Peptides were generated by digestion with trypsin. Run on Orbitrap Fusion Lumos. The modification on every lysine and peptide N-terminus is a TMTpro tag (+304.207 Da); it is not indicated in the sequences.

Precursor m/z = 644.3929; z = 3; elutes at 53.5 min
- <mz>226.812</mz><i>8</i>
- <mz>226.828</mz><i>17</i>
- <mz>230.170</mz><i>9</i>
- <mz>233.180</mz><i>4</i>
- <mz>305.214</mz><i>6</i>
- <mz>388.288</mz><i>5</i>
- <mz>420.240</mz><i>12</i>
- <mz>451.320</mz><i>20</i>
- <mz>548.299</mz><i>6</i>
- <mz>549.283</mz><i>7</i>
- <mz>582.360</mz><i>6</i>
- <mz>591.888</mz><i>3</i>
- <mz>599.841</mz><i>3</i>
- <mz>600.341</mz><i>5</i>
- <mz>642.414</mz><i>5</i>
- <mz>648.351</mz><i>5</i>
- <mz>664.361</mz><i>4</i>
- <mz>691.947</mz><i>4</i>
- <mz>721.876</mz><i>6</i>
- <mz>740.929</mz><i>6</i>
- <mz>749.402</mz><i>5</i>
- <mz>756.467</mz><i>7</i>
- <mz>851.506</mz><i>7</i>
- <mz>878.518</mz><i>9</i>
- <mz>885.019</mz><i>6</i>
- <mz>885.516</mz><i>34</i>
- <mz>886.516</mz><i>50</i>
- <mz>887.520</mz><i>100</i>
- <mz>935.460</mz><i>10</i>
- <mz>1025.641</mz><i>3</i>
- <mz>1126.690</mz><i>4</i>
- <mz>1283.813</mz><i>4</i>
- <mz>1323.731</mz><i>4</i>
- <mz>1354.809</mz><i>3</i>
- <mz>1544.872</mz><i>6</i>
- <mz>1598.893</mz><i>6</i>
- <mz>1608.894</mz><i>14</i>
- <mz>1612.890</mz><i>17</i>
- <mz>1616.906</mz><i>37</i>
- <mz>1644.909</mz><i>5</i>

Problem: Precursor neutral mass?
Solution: 1930.157 Da. Working: subtract the proton mass 1.00728 from the m/z, then multiply by 3.

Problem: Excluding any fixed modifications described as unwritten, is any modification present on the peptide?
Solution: No modifications to list.

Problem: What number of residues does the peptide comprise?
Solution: 9 amino acid residues.

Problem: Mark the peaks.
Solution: 305.214 -> whole tag; 420.240 -> b1+; 451.320 -> y1+; 549.283 -> b2+; 591.888 -> y5++; 642.414 -> y6++; 648.351 -> b3+; 691.947 -> y7++; 740.929 -> b8++; 749.402 -> b4+; 756.467 -> y8++; 935.460 -> b6+; 1283.813 -> y6+

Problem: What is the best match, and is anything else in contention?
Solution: DEVTGELKK
Probability: 0.99
Close rivals: none close

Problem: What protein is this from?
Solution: DUF4423 domain-containing protein (Bd3700, Q6MH58), residues 205 to 213.

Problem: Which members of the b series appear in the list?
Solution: b1, b2, b3, b4, b6 and b8.